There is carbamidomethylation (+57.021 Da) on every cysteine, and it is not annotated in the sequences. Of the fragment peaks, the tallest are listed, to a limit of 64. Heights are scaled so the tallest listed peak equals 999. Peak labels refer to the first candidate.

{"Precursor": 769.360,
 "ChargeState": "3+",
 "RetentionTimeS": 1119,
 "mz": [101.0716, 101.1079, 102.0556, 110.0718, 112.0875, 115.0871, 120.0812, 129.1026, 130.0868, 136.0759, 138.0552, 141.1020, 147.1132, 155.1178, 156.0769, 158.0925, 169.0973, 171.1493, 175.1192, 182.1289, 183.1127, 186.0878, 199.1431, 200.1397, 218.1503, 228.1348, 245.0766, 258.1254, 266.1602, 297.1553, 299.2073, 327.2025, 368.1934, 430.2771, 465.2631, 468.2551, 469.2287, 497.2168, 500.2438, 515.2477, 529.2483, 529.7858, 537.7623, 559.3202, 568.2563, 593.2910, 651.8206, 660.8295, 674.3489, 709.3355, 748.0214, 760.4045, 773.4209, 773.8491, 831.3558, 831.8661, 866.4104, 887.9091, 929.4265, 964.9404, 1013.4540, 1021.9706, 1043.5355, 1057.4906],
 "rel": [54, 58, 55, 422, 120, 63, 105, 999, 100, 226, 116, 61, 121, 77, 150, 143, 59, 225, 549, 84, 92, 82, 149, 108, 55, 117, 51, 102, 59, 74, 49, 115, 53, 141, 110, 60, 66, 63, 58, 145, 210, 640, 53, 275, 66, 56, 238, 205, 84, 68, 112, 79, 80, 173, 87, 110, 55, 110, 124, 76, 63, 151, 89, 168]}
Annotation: y1 +R 175.1192; y4 +AAL 430.2771; y5 +E 559.3202; y6 +D 674.3489; y7 +V 773.4209; y8++ +R 465.2631; y9++ +E 529.7858; y11++ +ED 651.8206; y12++ +D 709.3355; y13++ +E 773.8491; y14++ +D 831.3558; y15++ +L 887.9091; b2 +KA 200.1397; y1-NH3 158.0925; b2-H2O 182.1289; b2-NH3 183.1127; b3-NH3 297.1553; b4-NH3 368.1934; b5-CH4SO 468.2551; a1 101.1079; prec-CH4SO+++ 748.0214; int DERV 500.2438; imm. E 102.0556; imm. R-NH3 112.0875
What it could be: {"KANAM(+15.99)LDEDEDERVDEAALR": "99%"}
Modifications: oxidation on M5
Elemental formula: C92H152N28O39S
Monoisotopic mass: 2305.0492 Da
Intensity explained: 40%
Bond coverage: 13 of 19
Protein match: Ubiquitin-associated domain-containing protein 1 (UBAC1, Q9BSL1)
Position in protein: 179-198
Taxon: Homo sapiens

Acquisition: The sample originates from Homo sapiens. The sample: material: breast tumor biopsy tissue; clinical group: breast adenocarcinoma. The protease here was trypsin. MS2 fragmentation method: HCD.